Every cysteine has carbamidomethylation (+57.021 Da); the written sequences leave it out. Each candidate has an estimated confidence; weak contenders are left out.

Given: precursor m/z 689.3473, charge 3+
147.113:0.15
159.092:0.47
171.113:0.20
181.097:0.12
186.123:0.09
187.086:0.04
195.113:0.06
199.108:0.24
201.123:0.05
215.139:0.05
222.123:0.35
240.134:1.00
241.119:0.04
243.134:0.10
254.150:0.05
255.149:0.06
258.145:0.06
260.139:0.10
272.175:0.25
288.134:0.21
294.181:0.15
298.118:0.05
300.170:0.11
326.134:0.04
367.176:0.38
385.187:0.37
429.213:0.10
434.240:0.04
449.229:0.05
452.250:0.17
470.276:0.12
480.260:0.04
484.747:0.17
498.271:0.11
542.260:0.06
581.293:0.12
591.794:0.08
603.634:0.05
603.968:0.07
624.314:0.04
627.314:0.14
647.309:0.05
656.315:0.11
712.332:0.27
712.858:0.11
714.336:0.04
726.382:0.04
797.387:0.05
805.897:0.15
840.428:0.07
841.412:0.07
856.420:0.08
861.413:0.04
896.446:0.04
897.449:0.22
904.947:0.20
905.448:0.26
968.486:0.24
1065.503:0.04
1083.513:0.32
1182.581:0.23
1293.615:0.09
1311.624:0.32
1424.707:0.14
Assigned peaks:
  240.134 b2-H2O
  159.092 imm W
  367.176 internal-PTW-H2O
  385.187 internal-PTW
  1083.513 y10
  1311.624 y12
  712.332 y6
  905.448 y16 2+ iso1
  272.175 internal-WI-CO
  968.486 y9
  199.108 internal-PT
  1182.581 y11
  897.449 y8
  288.134 internal-TW
  171.113 internal-PT-CO
  904.947 y16 2+
  452.250 y4
  484.747 y9 2+
  805.897 y14 2+
  294.181 y2
  147.113 y1
  627.314 internal-PTWIE
  1424.707 y13
  181.097 internal-PT-H2O
  581.293 y5
  656.315 y12 2+
  300.170 internal-WI
  498.271 internal-PTWI
  712.858 y13 2+
  260.139 internal-TW-CO
  243.134 internal-IE
  429.213 internal-WIE
  186.123 internal-GK
  1293.615 y12-H2O
  591.794 y11 2+
  856.420 y15 2+
  603.968 y16 3+ iso1
  840.428 y7
  258.145 b2
  542.260 y10 2+
  603.634 y16 3+
  797.387 y14-NH3 2+
  647.309 y12-H2O 2+
  449.229 y8 2+
  215.139 internal-IE-CO
  1065.503 y10-H2O
  726.382 internal-PTWIEV
  241.119 b2-NH3
  434.240 y4-H2O
  624.314 b5-H2O
Peptide: EKPTWIEVDAGKMEGTFK
Confidence in the match: very high, 99%
Formula: C93H144N22O29S | Calculated mass: 2065.0190 Da | Intensity explained: 89% | Cleavages seen: 15 of 17 | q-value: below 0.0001 | Protein match: Small ribosomal subunit protein uS4 (rpsD, B6EPU8) | Position in protein: 166-183 | Organism: Aliivibrio salmonicida | Precursor neutral mass: 2065.020 Da

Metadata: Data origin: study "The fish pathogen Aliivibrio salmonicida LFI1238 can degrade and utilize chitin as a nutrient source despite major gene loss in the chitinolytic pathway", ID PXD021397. Organism: Aliivibrio salmonicida LFI1238. Proteins were cut into peptides with trypsin. Peptides were fragmented with HCD and the spectra were recorded on Q Exactive.